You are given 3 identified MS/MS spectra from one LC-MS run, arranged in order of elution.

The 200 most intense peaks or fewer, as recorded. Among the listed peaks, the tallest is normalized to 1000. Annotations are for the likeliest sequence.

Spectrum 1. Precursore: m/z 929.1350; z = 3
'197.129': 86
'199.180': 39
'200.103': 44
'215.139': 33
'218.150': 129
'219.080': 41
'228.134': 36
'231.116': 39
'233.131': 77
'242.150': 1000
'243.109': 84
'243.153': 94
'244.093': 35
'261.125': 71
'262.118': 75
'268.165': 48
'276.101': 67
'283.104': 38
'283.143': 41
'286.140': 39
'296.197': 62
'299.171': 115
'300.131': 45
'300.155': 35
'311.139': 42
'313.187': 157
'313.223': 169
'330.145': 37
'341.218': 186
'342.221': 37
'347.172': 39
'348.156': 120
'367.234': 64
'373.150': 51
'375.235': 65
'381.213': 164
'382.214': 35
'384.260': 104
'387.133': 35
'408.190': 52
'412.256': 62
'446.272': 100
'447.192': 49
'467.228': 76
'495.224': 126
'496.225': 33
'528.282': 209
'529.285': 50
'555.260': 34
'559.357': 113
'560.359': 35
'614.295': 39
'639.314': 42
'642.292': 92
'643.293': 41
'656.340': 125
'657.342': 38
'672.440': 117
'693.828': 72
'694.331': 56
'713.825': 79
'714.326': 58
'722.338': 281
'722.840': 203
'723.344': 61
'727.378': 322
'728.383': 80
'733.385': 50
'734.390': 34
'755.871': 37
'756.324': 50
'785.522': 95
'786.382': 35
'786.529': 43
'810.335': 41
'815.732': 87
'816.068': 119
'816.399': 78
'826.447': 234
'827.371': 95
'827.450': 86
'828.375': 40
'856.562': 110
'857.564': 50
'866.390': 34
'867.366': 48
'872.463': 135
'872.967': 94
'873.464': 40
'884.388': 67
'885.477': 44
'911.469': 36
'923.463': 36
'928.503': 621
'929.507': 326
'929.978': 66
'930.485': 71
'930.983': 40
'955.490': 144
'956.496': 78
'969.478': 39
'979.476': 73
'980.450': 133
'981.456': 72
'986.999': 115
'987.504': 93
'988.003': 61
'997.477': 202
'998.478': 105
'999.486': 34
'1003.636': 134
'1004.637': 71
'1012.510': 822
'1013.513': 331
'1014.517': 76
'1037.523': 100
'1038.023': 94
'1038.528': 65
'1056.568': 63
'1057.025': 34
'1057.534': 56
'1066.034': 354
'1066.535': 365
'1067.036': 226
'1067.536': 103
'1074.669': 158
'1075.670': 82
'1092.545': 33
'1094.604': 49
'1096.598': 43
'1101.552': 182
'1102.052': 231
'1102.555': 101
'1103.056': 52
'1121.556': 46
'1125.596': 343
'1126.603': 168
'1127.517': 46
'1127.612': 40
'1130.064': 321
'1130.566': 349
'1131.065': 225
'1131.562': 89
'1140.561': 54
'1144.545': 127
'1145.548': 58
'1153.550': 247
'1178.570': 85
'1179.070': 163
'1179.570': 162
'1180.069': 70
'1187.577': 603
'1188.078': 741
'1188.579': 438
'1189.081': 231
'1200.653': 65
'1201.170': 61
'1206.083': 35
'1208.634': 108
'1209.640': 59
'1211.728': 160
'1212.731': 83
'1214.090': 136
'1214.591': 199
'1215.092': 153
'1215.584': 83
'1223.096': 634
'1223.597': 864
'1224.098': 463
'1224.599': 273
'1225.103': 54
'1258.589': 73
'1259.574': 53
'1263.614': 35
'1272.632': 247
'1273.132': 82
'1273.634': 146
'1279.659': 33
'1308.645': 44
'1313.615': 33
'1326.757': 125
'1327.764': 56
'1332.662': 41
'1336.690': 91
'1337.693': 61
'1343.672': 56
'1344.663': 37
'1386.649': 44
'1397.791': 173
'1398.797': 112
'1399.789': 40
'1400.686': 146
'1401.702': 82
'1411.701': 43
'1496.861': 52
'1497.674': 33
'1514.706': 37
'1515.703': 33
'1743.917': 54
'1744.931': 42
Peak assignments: 375.235 y3 +TVR, 446.272 y4 +A, 559.357 y5 +L, 672.440 y6 +L, 785.522 y7 +L, 856.562 y8 +A, 1003.636 y9 +F, 1074.669 y10 +A, 1211.728 y11 +H, 1326.757 y12 +D, 1397.791 y13 +A, 1496.861 y14 +V, 1743.917 y16 +SC(cam), 872.463 y16^2, 986.999 y18^2 +ND, 1037.523 y19^2 +T, 1066.034 y20^2 +G, 1101.552 y21^2 +A, 1130.064 y22^2 +G, 1187.577 y23^2 +N(deam), 1223.096 y24^2 +A, 1272.632 y25^2 +V, 242.150 b3 +GIA, 341.218 b4 +V, 412.256 b5 +A, 1206.083 b25^2, 384.260 y7-18^2, 1057.025 y20-18^2, 1092.545 y21-18^2, 1121.556 y22-17^2, 1178.570 y23-18^2, 1179.070 y23-17^2, 1214.090 y24-18^2, 1263.614 y25-18^2, 313.223 a4, 923.463 precursor-17^3, 244.093 int AN(deam)G, 286.140 int VAN(deam), 243.153 b3+i, 342.221 b4+i, 560.359 y5+i, 786.529 y7+i, 857.564 y8+i, 872.967 y16^2+i, 873.464 y16^2+2i, 987.504 y18^2+i, 988.003 y18^2+2i, 1004.637 y9+i, 1038.023 y19^2+i, 1038.528 y19^2+2i, 1057.534 y20-18^2+i, 1066.535 y20^2+i, 1067.036 y20^2+2i, 1067.536 y20^2+3i, 1075.670 y10+i, 1102.052 y21^2+i, 1102.555 y21^2+2i, 1103.056 y21^2+3i, 1130.566 y22^2+i, 1131.065 y22^2+2i, 1131.562 y22^2+3i, 1179.570 y23-17^2+i, 1180.069 y23-17^2+2i, 1188.078 y23^2+i, 1188.579 y23^2+2i, 1189.081 y23^2+3i, 1212.731 y11+i, 1214.591 y24-18^2+i, 1215.092 y24-18^2+2i, 1215.584 y24-18^2+3i, 1223.597 y24^2+i, 1224.098 y24^2+2i, 1224.599 y24^2+3i, 1273.132 y25^2+i, 1273.634 y25^2+2i, 1327.764 y12+i, 1398.797 y13+i, 1399.789 y13+2i, 1744.931 y16+i
Best hit: GIAVAN(deam)GAGTNDSC(cam)VADHAFALLLATVR 99%
Precursor error: -1.2 ppm
Backbone bonds with an ion: 21 of 27

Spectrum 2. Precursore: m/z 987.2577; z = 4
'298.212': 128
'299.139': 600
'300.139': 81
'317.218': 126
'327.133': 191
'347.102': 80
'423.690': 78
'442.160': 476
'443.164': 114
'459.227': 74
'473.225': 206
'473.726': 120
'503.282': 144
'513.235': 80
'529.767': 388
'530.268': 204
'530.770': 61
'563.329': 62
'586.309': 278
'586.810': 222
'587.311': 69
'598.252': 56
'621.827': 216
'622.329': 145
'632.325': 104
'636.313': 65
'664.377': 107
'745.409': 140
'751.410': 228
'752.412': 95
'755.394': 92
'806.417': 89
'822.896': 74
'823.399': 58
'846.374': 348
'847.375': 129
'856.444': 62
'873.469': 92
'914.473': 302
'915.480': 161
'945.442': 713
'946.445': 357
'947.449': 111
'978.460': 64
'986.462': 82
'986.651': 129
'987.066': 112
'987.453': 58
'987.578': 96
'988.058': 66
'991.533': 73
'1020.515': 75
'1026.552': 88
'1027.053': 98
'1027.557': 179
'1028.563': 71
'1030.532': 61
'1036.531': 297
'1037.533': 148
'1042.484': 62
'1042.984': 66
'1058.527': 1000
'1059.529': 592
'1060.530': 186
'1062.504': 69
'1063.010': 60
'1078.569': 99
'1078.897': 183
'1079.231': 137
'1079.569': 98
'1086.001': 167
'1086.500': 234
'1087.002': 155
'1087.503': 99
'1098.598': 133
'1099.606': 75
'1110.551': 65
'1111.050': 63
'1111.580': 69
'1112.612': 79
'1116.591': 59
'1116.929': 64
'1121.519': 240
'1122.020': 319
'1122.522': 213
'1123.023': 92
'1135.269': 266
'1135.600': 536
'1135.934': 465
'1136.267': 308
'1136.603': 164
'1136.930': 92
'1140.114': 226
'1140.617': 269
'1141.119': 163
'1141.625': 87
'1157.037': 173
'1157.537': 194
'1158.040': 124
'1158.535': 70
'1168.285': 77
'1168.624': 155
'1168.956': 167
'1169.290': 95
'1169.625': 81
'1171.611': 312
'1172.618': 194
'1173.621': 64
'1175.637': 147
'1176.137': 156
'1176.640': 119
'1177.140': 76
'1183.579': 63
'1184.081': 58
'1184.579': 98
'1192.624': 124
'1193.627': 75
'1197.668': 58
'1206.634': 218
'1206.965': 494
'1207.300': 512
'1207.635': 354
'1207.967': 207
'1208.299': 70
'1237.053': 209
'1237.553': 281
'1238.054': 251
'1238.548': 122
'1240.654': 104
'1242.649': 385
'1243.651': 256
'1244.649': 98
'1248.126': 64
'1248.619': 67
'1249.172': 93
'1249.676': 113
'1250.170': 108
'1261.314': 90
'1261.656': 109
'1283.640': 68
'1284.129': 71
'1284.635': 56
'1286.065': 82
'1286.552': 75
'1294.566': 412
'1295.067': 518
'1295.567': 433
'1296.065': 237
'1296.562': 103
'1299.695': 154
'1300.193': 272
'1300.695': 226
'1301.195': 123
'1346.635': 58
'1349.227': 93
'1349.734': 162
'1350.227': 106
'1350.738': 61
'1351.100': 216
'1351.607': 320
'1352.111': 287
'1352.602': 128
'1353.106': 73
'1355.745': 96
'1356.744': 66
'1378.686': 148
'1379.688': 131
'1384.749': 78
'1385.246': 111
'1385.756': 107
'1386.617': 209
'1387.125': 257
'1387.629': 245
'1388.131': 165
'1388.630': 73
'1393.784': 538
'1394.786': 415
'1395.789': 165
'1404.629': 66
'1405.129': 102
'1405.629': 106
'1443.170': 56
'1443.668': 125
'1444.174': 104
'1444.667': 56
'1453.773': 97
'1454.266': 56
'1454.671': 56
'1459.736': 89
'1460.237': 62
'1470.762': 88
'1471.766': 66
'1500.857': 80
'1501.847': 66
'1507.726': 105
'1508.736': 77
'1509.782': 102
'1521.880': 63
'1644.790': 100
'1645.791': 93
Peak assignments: 563.329 y4, 664.377 y5 +T, 751.410 y6 +S, 914.473 y7 +Y, 1027.557 y8 +I, 1098.598 y9 +A, 1197.668 y10 +V, 1393.784 y12 +PV, 1521.880 y13 +K, 1026.552 y18^2, 1140.114 y21^2 +GGL, 1175.637 y22^2 +A, 1249.172 y23^2 +F, 1299.695 y24^2 +T, 1349.227 y25^2 +V, 1384.749 y26^2 +A, 1078.569 y30^3, 1135.269 y32^3 +GI, 1168.285 y33^3 +V, 1206.634 y34^3 +D, 327.133 b2 +YY, 442.160 b3 +D, 598.252 b5 +VG, 1346.635 b12, 1062.504 b20^2, 1240.654 y23-17^2, 299.139 a2, 347.102 int C(cam)EG, 300.139 a2+i, 443.164 b3+i, 752.412 y6+i, 915.480 y7+i, 1027.053 y18^2+i, 1028.563 y8+i, 1063.010 b20^2+i, 1078.897 y30^3+i, 1079.231 y30^3+2i, 1079.569 y30^3+3i, 1099.606 y9+i, 1135.600 y32^3+i, 1135.934 y32^3+2i, 1136.267 y32^3+3i, 1140.617 y21^2+i, 1141.119 y21^2+2i, 1141.625 y21^2+3i, 1168.624 y33^3+i, 1168.956 y33^3+2i, 1169.290 y33^3+3i, 1176.137 y22^2+i, 1176.640 y22^2+2i, 1177.140 y22^2+3i, 1206.965 y34^3+i, 1207.300 y34^3+2i, 1207.635 y34^3+3i, 1249.676 y23^2+i, 1250.170 y23^2+2i, 1300.193 y24^2+i, 1300.695 y24^2+2i, 1301.195 y24^2+3i, 1349.734 y25^2+i, 1350.227 y25^2+2i, 1350.738 y25^2+3i, 1385.246 y26^2+i, 1385.756 y26^2+2i, 1394.786 y12+i, 1395.789 y12+2i
Best hit: YYDVGIAEQHAVTFAGGLAC(cam)EGLKPVVAIYSTFLQR at M+2 99%
Backbone bonds with an ion: 22 of 35

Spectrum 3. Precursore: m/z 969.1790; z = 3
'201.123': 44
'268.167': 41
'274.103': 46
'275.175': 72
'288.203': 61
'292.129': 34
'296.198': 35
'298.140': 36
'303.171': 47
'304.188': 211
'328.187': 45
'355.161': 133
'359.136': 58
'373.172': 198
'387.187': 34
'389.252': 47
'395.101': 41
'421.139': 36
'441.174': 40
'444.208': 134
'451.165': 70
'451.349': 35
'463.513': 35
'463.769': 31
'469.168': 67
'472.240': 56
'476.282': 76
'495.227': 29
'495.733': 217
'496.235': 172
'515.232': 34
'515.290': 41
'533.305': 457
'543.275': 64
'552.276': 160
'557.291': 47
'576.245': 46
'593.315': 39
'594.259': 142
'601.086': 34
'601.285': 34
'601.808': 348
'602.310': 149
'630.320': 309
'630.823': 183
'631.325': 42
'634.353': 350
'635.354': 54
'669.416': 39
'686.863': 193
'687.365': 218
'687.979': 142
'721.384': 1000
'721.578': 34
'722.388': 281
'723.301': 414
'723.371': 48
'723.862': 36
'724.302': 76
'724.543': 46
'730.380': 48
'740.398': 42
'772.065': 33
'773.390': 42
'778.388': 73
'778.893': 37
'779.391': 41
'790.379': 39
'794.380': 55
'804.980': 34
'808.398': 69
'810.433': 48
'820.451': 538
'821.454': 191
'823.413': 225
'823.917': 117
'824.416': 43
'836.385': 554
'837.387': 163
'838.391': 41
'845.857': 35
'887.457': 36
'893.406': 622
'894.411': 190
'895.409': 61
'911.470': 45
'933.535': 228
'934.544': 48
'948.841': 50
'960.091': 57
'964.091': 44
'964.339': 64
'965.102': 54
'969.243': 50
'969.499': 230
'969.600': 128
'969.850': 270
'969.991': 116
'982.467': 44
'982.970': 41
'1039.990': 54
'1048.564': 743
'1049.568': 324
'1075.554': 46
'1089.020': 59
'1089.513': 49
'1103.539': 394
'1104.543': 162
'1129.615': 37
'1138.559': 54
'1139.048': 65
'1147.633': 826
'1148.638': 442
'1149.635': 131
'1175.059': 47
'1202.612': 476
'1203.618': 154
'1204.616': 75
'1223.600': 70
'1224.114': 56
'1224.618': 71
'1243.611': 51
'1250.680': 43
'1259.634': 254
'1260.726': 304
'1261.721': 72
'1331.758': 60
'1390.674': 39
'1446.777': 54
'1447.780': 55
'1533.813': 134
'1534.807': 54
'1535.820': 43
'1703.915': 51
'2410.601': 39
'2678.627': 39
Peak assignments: 288.203 y2 +LR, 389.252 y3 +T, 476.282 y4 +S, 533.305 y5 +G, 634.353 y6 +T, 721.384 y7 +S, 820.451 y8 +V, 933.535 y9 +L, 1048.564 y10 +D, 1147.633 y11 +V, 1260.726 y12 +I, 1331.758 y13 +A, 1446.777 y14 +D, 1533.813 y15 +S, 1703.915 y17 +GL, 303.171 b2 +(+26)-LY, 594.259 b5 +GSM(ox), 723.301 b6 +E, 836.385 b7 +L, 893.406 b8 +G, 1103.539 b10 +PL, 1202.612 b11 +V, 1259.634 b12 +G, 515.290 y5-18, 1129.615 y11-18, 576.245 b5-18, 275.175 a2, 1075.554 a10, 201.123 int LS, 268.167 int LGP, 274.103 int SDA, 328.187 int IVD, 373.172 int GLSD, 387.187 int LSDA, 421.139 int GSM(ox)E, 635.354 y6+i, 722.388 y7+i, 724.302 b6+i, 821.454 y8+i, 837.387 b7+i, 838.391 b7+2i, 894.411 b8+i, 895.409 b8+2i, 934.544 y9+i, 1049.568 y10+i, 1104.543 b10+i, 1148.638 y11+i, 1149.635 y11+2i, 1203.618 b11+i, 1204.616 b11+2i, 1261.721 y12+i, 1447.780 y14+i, 1534.807 y15+i, 1535.820 y15+2i
Best hit: (+26)-LYGSM(ox)ELGPLVGLSDAIVDLVSTGSTLR 85%
Precursor error: -0.1 ppm
Backbone bonds with an ion: 22 of 27

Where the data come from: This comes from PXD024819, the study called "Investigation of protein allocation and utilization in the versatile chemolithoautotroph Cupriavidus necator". The analysed material came from Cupriavidus necator H16. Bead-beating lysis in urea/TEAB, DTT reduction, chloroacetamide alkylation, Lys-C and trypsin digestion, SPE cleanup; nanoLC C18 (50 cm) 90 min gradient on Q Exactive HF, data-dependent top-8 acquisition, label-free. Experimental condition: strain: H16 (DSM 428); genome: GCA_000009285.2; material: whole cells; setting: chemostat steady state; medium: minimal medium, ammonium limitation (fructose carbon source); dilution rate: 0.25 per hour. Protease for the digest: trypsin. Mass spectrometer Q Exactive HF, fragmentation HCD.